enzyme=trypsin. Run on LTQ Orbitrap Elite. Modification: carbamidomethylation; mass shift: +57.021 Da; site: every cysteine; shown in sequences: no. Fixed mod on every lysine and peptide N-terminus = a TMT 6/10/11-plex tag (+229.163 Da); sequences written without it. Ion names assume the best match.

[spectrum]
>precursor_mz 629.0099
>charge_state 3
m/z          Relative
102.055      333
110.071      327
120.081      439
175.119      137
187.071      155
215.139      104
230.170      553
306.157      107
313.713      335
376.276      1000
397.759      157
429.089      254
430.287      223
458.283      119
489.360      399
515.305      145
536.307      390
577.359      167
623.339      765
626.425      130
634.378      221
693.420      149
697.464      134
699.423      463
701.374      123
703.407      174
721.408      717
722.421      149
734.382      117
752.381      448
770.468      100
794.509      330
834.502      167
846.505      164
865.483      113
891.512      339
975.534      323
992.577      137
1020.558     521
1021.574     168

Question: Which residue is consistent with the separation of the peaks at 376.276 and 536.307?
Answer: Difference 160.031, in line with cysteine (C) with carbamidomethylation (residue mass 160.031).

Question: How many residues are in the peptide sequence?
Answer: Its length is 13 residues.

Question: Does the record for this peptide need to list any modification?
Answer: No, there is none to report.

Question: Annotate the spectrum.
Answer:
| m/z | ion |
|---|---|
| 376.276 | y1 |
| 623.339 | y3 |
| 721.408 | b5 |
| 230.170 | intact tag |
| 1020.558 | b8 |
| 752.381 | y4 |
| 120.081 | immonium F |
| 536.307 | y2 |
| 891.512 | b7 |
| 102.055 | immonium E |
| 430.287 | b2 |
| 634.378 | b4 |
| 577.359 | b3 |
| 187.071 | int(GE) |

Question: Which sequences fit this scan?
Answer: SLFGSIGEIESCK (prob. 0.99)